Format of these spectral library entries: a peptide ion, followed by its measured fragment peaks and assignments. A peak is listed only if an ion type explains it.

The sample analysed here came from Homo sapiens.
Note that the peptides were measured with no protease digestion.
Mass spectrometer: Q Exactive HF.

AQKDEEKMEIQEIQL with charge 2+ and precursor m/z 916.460
183.0778 13 b2-NH3
200.1036 25 b2
242.1492 100 y2-H2O
243.1340 63 y2-NH3
260.1599 38 y2
371.1964 29 internal-EIQ
443.2187 14 b4
665.8315 17 b11²⁺
730.3467 47 b12²⁺
786.8878 22 b13²⁺
829.3970 24 b7
1089.4872 26 b9
1202.5756 32 b10
1330.6483 14 b11
1572.7557 32 b13
Posterior probability: 0.99

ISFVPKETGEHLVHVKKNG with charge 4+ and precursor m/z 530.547
173.1292 12 a2
201.1248 8 b2
318.1789 7 y3
330.1891 11 b3-H2O
446.2721 8 y4
516.3153 100 y9²⁺
558.3149 37 y15³⁺
558.6396 26 b15³⁺
591.3312 8 y16³⁺
669.3699 19 y18³⁺
724.3901 14 y13²⁺
788.4320 7 y14²⁺
828.4498 8 b15-H2O²⁺
836.9611 35 y15²⁺
Posterior probability: 0.99